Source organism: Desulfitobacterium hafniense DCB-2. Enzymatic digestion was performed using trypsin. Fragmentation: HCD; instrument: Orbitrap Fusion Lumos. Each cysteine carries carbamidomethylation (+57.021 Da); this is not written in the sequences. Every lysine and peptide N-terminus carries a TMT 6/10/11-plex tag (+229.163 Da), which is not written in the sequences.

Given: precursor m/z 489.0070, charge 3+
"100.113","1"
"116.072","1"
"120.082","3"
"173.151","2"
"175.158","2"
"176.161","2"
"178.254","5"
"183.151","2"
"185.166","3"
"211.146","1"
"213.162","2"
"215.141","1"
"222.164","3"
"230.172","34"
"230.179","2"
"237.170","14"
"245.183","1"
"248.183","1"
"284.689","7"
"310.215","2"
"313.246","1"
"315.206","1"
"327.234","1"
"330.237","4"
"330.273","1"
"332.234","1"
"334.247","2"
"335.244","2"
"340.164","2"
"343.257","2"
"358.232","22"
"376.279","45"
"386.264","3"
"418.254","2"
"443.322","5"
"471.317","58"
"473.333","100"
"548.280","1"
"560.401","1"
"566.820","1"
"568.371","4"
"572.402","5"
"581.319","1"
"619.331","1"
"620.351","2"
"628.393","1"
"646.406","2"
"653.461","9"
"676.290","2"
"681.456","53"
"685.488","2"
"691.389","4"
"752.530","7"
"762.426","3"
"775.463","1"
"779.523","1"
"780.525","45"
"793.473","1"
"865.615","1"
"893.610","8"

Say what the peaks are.
183.151 → IP-CO internal
185.166 → IV-CO internal
211.146 → IP internal
213.162 → IV internal
230.172 → whole tag
237.170 → y2^2
310.215 → PIV internal
330.237 → a1
332.234 → y7^3
358.232 → b1
376.279 → y1
443.322 → a2
471.317 → b2
473.333 → y2
568.371 → b3
572.402 → y3
653.461 → a4
681.456 → b4
685.488 → y4
752.530 → a5
780.525 → b5
865.615 → a6
893.610 → b6

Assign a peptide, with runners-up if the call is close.
QIPIVLVPK
Estimated confidence: 99%